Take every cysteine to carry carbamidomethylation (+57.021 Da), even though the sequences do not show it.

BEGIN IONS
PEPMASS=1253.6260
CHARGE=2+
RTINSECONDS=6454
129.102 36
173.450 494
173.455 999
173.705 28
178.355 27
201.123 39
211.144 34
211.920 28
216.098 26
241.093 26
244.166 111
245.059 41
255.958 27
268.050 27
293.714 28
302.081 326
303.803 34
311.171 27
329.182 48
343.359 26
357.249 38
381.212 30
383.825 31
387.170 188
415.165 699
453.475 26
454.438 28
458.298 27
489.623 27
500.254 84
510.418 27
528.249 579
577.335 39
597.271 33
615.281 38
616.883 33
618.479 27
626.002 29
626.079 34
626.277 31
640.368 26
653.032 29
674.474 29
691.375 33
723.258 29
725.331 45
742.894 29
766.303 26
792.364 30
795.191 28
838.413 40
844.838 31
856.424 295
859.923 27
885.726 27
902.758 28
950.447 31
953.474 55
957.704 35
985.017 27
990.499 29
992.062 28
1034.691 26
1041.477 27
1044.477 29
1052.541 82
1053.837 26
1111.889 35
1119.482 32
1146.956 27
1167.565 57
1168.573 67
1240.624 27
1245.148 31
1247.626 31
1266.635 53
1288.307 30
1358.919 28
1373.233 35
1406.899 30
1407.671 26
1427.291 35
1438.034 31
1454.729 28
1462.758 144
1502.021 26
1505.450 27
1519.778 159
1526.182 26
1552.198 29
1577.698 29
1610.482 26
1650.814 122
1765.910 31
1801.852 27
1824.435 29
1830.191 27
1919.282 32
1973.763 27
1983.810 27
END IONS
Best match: M(ox)N(-nh3)GLISQIMGPVVDVDFNGYLPK 0.75
Observed mass: 2505.237 Da
Peak labels: y1-18 (129.102) | int. IS (201.123) | int. LP (211.144) | int. SQ (216.098) | y2 (244.166) | b2 (245.059) | b3 (302.081) | int. ISQ-18 (311.171) | int. ISQ (329.182) | y3 (357.249) | int. N(-nh3)GLI (381.212) | a4 (387.170) | b4 (415.165) | a5 (500.254) | b5 (528.249) | y5 (577.335) | b6-18 (597.271) | b6 (615.281) | y6 (691.375) | b7-18 (725.331) | b8-18 (838.413) | b8 (856.424) | y8 (953.474) | b10 (1044.477) | y9 (1052.541) | y10 (1167.565) | y10+i (1168.573) | y11 (1266.635) | y13 (1462.758) | y14 (1519.778) | y15 (1650.814)

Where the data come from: Species listed for the study: Sulfurospirillum multivorans and Sulfurospirillum cavolei NBRC 109482. Digested with trypsin. Mass spectrometer Orbitrap Fusion, fragmentation HCD.